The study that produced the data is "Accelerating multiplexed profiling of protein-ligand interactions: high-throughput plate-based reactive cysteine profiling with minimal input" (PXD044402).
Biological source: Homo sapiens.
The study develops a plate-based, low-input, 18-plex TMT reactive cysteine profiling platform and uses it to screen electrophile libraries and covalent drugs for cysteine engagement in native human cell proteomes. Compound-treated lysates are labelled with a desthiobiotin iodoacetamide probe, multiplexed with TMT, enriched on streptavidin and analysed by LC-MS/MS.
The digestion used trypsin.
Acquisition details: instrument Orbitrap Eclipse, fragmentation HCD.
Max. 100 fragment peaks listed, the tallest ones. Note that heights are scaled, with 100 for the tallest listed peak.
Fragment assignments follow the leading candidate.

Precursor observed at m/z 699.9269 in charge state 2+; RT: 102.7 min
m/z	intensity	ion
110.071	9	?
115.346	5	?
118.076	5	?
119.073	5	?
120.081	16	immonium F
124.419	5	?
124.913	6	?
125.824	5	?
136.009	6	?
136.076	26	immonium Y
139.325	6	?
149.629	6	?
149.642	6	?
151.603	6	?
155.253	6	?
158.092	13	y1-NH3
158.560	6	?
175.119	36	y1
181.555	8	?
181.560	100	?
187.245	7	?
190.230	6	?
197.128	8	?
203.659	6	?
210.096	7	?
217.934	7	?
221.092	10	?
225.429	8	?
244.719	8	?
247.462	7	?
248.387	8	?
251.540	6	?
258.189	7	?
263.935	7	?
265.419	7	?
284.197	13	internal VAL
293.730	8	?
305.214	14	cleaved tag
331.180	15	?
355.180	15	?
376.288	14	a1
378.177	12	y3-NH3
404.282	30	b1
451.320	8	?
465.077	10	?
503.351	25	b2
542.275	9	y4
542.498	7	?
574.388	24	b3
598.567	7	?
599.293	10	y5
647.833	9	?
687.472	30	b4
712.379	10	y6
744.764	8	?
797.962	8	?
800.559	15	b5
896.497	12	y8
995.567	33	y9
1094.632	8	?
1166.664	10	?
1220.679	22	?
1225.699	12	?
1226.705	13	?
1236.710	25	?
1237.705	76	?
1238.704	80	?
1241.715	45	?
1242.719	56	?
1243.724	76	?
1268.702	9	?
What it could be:
- (+304.21)-VVALLGFGYR, 0.99
PTMs: a TMTpro tag on the N-terminus
Elemental formula: C61[13C]7H108N14[15N]2O15
Precursor mass error: +2.6 ppm
Intensity explained: 29%
Cleavages seen: 7 of 9
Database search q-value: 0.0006
Protein: Bcl-2 homologous antagonist/killer (BAK1, Q16611)
Protein positions: 128-137
Precursor neutral mass: 1397.839 Da
Residues the ladder does not order: F7-Y9